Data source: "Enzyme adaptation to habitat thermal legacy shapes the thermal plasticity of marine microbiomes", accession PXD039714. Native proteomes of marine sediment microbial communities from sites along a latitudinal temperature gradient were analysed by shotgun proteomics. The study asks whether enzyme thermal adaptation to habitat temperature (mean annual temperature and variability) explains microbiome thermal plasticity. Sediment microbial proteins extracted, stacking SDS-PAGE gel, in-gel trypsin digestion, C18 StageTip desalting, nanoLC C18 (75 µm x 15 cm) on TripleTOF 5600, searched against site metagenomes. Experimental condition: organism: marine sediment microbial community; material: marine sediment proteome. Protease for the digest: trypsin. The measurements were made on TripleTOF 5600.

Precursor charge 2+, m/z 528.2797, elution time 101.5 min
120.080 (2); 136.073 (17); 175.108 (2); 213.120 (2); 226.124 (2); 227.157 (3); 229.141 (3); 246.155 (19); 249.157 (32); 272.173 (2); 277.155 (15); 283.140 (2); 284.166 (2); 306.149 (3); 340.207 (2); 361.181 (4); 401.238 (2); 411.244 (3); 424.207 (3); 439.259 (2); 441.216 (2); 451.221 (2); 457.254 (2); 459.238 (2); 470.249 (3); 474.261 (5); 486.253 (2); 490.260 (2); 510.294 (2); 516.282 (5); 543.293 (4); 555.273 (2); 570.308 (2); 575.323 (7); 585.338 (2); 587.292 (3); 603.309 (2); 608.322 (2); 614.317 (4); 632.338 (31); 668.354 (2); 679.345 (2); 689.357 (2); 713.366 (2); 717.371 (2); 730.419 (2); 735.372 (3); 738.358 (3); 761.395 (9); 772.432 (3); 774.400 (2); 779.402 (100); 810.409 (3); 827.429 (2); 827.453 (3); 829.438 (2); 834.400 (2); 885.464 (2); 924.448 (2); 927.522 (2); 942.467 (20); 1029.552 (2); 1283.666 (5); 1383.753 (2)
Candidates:
  IYFGTLDAR, 99%
Modified residues: none; Molecular formula: C49H74N12O14; Explained intensity: 70%
Peak assignments: 120.08 = imm. F; 136.07 = imm. Y; 246.16 = y2; 249.16 = a2; 277.16 = b2; 361.18 = y3; 474.26 = y4; 575.32 = y5; 614.32 = y6-H2O; 632.34 = y6; 761.40 = y7-H2O; 779.40 = y7; 810.41 = b7; 924.45 = y8-H2O; 942.47 = y8